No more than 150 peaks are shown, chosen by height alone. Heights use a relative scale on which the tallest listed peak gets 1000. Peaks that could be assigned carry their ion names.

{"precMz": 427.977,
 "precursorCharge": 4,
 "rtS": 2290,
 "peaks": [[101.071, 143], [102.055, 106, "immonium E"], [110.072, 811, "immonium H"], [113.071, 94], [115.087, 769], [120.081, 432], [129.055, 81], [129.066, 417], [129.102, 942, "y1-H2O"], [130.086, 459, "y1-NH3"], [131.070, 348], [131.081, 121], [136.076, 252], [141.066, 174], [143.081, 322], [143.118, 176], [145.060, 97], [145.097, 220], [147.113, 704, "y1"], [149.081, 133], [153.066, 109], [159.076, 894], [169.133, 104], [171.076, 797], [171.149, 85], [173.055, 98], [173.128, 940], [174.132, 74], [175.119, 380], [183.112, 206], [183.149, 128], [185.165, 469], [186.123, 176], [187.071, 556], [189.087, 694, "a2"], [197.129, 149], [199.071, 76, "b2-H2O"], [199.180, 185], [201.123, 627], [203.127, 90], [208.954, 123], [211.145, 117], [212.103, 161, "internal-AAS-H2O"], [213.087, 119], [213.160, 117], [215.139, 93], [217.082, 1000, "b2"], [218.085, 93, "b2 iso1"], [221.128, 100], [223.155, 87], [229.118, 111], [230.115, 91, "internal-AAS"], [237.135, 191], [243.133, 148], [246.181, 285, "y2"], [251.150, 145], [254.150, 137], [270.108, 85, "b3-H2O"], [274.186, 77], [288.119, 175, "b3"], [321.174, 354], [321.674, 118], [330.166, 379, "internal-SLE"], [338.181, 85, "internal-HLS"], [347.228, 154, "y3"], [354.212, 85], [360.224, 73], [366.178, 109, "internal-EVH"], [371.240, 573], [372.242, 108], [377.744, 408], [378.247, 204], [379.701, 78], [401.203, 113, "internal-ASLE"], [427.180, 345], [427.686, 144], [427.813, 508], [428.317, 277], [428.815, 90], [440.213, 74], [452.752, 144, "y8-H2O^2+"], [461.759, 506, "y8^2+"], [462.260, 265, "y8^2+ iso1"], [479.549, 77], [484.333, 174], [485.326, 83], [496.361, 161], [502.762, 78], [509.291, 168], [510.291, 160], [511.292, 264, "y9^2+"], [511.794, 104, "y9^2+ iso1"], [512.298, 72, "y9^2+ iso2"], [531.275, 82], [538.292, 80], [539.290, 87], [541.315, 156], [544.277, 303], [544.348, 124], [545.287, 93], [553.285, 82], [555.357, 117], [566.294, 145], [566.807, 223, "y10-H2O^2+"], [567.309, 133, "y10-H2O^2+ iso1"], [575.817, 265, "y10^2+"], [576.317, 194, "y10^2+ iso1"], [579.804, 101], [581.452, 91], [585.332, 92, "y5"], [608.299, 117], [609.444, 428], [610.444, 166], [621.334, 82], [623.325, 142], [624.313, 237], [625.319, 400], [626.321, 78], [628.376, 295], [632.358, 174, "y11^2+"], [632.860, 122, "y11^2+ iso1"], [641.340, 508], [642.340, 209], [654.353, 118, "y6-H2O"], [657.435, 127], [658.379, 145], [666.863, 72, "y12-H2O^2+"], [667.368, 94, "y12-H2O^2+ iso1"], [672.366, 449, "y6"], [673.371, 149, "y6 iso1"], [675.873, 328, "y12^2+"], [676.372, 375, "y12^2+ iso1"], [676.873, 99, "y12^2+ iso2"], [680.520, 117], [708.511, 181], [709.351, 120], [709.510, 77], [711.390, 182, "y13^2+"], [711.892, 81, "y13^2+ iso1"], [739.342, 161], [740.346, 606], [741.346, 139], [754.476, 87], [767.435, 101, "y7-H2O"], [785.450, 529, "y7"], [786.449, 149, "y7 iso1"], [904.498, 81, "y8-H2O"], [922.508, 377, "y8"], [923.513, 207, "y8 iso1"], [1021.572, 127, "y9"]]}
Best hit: TDAASLEVHLSTHTVK (99%)
Formula: C73H121N21O26 | Theoretical neutral mass: 1707.8792 Da | Share of listed intensity explained: 37% | Species: Homo sapiens | Measured neutral mass: 1707.879 Da | Specificity: one end was not made by the enzyme | Order not shown by the fragments: T1-D2, T12-H13

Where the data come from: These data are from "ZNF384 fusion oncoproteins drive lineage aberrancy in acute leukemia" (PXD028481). The sample was taken from Homo sapiens. Peptides were produced with trypsin as the protease. The mass spectrometer used was Q Exactive, with HCD as the fragmentation method.